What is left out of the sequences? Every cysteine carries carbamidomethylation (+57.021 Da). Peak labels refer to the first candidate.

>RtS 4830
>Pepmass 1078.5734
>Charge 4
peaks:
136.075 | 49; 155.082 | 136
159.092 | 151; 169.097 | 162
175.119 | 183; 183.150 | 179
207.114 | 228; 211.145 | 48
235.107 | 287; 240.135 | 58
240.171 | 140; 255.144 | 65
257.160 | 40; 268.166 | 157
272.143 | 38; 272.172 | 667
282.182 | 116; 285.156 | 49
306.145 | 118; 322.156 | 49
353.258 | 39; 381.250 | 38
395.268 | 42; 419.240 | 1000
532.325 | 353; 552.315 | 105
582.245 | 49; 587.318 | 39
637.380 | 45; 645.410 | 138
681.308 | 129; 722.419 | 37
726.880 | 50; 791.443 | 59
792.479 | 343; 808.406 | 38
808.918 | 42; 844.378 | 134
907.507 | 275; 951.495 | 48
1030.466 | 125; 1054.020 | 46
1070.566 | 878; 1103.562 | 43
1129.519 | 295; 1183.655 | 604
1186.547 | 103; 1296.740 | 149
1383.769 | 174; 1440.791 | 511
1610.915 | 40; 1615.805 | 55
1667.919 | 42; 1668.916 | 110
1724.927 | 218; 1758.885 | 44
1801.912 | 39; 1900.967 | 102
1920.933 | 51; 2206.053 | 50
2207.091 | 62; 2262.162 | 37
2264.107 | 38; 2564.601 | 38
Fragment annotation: y1 175.119, y2 272.172, y3 419.240, y4 532.325, y5 645.410, y6 792.479, y7 907.507, y8 1070.566, y9 1183.655, y10 1296.740, y11 1383.769, y12 1440.791, y14 1610.915, y15 1667.919, y16 1724.927, b2 235.107, b3 306.145, b6 587.318, b17 1920.933, b18++ 1054.020, y2-NH3 255.144, a2 207.114, int GP 155.082, int AP 169.097, int PI-CO 183.150, int PI 211.145, int APA 240.135, int GPI 268.166, int PAI 282.182, int IGGG 285.156, int GPII 381.250, int PAIL 395.268, immonium Y 136.075, immonium W 159.092, y15 13C 1668.916
Best candidate: SFAPAILTGNFTN(+0.98)HWVYWVGPIIGGGLGSLLYDFLLFPR isolated at M+1 - 0.45 / SFAPAILTGN(+0.98)FTNHWVYWVGPIIGGGLGSLLYDFLLFPR isolated at M+1 - 0.40
Source protein: Lens fiber major intrinsic protein (MIP, P30301)
Position in protein: 188-226
Species: Homo sapiens

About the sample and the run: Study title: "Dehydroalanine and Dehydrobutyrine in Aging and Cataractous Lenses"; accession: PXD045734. The specimen is from Homo sapiens. Enzymatic digestion was performed using trypsin. Acquired on Q Exactive with HCD.